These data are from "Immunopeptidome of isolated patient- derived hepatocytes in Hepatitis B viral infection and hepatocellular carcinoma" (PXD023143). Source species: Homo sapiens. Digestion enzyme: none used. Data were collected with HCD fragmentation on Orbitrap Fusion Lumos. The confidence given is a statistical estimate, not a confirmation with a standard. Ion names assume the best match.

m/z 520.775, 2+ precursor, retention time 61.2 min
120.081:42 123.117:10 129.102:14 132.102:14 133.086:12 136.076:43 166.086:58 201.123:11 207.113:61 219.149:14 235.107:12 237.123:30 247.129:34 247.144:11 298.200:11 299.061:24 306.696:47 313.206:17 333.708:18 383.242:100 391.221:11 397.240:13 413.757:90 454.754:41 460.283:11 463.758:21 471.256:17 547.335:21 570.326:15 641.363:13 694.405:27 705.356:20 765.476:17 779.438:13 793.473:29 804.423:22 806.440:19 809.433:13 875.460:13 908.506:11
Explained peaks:
mz,ion
207.113,a_2
166.086,y_1
136.076,immonium Y
120.081,immonium F
237.123,y_2
804.423,b_7
705.356,b_6
806.440,y_7
471.256,NDKI internal
875.460,b_8
235.107,b_2
ID: AYNDKIVAF
Probability correct: 99%
Modified residues: none; Molecular formula: C49H73N11O14; Calculated mass: 1039.5338 Da; Share of listed intensity explained: 33%; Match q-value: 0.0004; Neutral mass: 1039.535 Da